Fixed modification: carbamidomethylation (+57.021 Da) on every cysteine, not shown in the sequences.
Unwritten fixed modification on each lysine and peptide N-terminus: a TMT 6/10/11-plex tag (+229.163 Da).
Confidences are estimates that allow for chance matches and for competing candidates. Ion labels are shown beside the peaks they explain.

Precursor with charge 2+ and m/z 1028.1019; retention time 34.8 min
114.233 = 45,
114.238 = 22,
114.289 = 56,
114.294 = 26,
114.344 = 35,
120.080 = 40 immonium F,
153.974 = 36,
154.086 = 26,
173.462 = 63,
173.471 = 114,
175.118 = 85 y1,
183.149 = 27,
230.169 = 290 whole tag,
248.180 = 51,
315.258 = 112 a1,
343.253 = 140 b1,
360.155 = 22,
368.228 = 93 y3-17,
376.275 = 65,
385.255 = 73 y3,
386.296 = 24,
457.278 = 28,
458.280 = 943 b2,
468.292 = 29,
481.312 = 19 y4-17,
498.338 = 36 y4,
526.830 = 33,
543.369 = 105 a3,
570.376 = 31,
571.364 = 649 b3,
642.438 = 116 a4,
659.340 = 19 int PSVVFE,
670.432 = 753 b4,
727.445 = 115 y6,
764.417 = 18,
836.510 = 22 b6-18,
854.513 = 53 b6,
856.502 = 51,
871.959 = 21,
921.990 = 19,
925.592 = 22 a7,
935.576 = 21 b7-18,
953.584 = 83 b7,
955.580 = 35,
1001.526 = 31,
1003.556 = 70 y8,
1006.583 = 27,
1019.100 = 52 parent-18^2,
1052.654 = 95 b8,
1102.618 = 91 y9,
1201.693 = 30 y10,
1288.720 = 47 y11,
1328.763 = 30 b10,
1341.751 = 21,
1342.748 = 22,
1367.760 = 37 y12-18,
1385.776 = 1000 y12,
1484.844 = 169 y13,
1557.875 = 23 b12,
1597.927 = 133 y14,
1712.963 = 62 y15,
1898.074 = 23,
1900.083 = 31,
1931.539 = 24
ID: LDIVPSVVFETQLPIR
Confidence: 99%
Modified residues: only the fixed ones | Formula: C93[13C]4H160N21[15N]O26 | Error: -4.2 ppm | Matched intensity: 84% | Backbone bonds with an ion: 12 of 15 | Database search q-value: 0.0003

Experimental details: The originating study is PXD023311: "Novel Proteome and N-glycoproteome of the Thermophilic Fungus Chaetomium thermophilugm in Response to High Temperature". The sample originates from Thermochaetoides thermophila. Recorded for this sample: strain: CGMCC 3.17990; material: mycelium; medium: CCM medium; time: 3 days growth; temperature: 30, 50 and 55 °C mixed in one TMT set; fraction: 18. The sample was digested using trypsin. MS/MS on Q Exactive Plus, fragmentation by HCD.